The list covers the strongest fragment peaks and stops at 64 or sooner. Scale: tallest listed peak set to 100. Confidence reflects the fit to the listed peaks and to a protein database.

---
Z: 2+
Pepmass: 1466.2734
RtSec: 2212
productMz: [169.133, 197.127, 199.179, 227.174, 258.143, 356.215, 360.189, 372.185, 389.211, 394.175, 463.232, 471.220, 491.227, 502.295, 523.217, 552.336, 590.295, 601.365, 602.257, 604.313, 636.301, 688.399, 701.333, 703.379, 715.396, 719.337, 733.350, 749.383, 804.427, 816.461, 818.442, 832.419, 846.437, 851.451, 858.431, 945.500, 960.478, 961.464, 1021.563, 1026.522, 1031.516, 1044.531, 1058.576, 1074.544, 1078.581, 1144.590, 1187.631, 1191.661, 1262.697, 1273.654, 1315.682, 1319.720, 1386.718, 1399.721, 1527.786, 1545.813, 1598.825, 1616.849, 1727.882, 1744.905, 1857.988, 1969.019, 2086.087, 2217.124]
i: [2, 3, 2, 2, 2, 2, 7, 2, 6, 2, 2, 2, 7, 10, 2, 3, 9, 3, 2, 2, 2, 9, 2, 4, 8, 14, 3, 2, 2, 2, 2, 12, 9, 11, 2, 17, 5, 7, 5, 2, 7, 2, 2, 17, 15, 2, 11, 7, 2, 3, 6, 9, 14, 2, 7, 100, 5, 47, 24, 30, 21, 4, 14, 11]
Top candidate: LLEPVYMVEIQAPEGALGGIYSVLNQK [almost certain, 99%]
Mods: none
Formula: C134H215N31O40S
Monoisotopic mass: 2930.5463 Da
Precursor mass error: -4.8 ppm
Bond coverage: 20 of 26
Neutral mass: 2930.532 Da
Order not shown by the fragments: P4-V5, P13-E14, G19-I20, N25-K27
Fragment annotation:
| m/z | ion |
|---|---|
| 169.133 | internal PV-CO |
| 197.127 | internal PV |
| 199.179 | a2 |
| 227.174 | b2 |
| 258.143 | y2-NH3 |
| 356.215 | b3 |
| 360.189 | internal PVY |
| 372.185 | y3-NH3 |
| 389.211 | y3 |
| 394.175 | internal VYM |
| 491.227 | internal PVYM |
| 502.295 | y4 |
| 523.217 | internal YMVE |
| 552.336 | b5 |
| 590.295 | internal PVYMV |
| 601.365 | y5 |
| 688.399 | y6 |
| 715.396 | b6 |
| 719.337 | internal PVYMVE |
| 818.442 | a7 |
| 846.437 | b7 |
| 851.451 | y7 |
| 945.500 | b8 |
| 1021.563 | y9 |
| 1074.544 | b9 |
| 1078.581 | y10 |
| 1187.631 | b10 |
| 1191.661 | y11 |
| 1262.697 | y12 |
| 1315.682 | b11 |
| 1319.720 | y13 |
| 1386.718 | b12 |
| 1527.786 | y15-H2O |
| 1545.813 | y15 |
| 1598.825 | y16-H2O |
| 1616.849 | y16 |
| 1727.882 | y17-NH3 |
| 1744.905 | y17 |
| 1857.988 | y18 |
| 1969.019 | y19-H2O |
| 2086.087 | y20 |
| 2217.124 | y21 |

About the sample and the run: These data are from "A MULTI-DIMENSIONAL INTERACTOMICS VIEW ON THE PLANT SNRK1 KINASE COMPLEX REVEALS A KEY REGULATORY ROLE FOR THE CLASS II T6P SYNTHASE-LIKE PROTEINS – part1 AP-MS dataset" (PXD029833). This sample is of Arabidopsis thaliana origin. Proteins were subjected to digestion with trypsin.